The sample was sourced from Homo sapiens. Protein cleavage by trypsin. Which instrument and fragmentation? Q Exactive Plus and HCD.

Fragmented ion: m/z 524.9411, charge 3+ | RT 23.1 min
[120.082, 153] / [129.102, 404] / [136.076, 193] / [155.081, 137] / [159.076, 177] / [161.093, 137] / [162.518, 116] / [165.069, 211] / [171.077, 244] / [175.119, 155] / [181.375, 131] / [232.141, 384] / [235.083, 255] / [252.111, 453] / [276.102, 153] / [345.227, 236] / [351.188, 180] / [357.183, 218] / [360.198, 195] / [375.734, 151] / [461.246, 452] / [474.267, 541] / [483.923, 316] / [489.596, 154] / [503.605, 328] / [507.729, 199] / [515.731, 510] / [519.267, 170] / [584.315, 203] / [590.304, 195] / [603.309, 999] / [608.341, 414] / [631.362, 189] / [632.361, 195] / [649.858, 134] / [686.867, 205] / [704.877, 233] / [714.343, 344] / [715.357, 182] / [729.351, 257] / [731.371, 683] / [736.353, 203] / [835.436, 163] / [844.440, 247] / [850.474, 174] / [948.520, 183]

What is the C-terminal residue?
Residue: arginine (R).

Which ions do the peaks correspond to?
175.119: y1 +R
232.141: y2 +G
345.227: y3 +L
474.267: y4 +E
603.309: y5 +E
731.371: y6 +Q
844.440: y7 +L
276.102: b2 +M[Oxidation]Q
729.351: b6
714.343: y6-NH3
357.183: y6-H2O 2+
704.877: y12-NH3 2+
503.605: prec-CH4SO 3+
519.267: prec-NH3 3+

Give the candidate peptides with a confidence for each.
#1 M[Oxidation]QDKPLLQEELGR (prob. 0.99)

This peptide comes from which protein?
Ribosomal RNA processing protein 1 homolog A (RRP1, P56182), residues 65 to 77.